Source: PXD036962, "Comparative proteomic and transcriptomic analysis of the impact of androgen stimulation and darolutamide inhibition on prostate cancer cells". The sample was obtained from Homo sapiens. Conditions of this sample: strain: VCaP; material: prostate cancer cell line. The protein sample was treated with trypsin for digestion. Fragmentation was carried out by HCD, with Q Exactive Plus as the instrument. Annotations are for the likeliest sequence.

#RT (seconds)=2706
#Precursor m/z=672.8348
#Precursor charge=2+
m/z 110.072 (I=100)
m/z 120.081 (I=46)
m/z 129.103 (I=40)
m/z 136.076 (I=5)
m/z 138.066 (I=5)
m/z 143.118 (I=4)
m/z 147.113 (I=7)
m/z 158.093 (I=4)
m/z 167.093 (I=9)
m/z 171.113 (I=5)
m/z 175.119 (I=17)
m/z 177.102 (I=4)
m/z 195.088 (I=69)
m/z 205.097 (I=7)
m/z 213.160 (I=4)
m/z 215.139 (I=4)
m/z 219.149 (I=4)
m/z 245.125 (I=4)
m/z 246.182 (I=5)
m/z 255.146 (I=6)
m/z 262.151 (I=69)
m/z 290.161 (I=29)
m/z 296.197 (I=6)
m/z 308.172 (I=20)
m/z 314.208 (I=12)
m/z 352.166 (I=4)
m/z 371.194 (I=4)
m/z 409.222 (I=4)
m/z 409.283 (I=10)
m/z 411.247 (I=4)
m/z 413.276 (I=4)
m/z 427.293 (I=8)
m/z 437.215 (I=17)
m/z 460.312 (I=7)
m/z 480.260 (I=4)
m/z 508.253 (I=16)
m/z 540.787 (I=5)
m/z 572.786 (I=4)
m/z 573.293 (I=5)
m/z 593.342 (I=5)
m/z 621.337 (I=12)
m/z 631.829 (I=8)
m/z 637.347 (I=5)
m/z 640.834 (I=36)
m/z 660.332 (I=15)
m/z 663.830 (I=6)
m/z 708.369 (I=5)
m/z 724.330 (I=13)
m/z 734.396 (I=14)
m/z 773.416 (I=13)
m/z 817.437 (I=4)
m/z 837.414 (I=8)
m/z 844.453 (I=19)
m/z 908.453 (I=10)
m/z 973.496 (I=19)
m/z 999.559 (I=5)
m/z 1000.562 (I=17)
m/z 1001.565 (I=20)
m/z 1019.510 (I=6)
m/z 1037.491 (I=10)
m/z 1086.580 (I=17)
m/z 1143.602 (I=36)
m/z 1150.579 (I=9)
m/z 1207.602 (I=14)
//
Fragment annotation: [(110.072, "imm. H"), (262.151, "y2"), (195.088, "b2"), (1143.602, "y11-CH4SO"), (640.834, "parent-CH4SO++"), (290.161, "b3-H2O"), (308.172, "b3"), (973.496, "y9-CH4SO"), (844.453, "y8-CH4SO"), (437.215, "b4"), (175.119, "y1"), (1086.580, "y10-CH4SO"), (508.253, "b5"), (660.332, "y6-CH4SO"), (1207.602, "y11"), (773.416, "y7-CH4SO"), (724.330, "y6"), (621.337, "b6"), (314.208, "int. ISI"), (908.453, "y8"), (1037.491, "y9"), (167.093, "a2"), (1150.579, "y10"), (837.414, "y7"), (296.197, "int. ISI-H2O"), (663.830, "parent-H2O++"), (593.342, "a6"), (708.369, "b7"), (171.113, "int. GL"), (480.260, "a5"), (409.222, "a4"), (371.194, "int. GLEA"), (143.118, "int. GL-CO"), (158.093, "y1-NH3"), (245.125, "y2-NH3")]
Candidate peptides:
* HGLEAISIM[Oxidation]DSR	firm, 99%
PTMs: oxidation on M9 | Elemental formula: C55H93N17O20S | Calculated mass: 1343.6503 Da | Matched intensity: 71% | Bonds covered: 9 of 11 | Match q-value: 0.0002 | Source protein: Valine--tRNA ligase (VARS1, P26640) | Position in protein: 607-618 | Species: Homo sapiens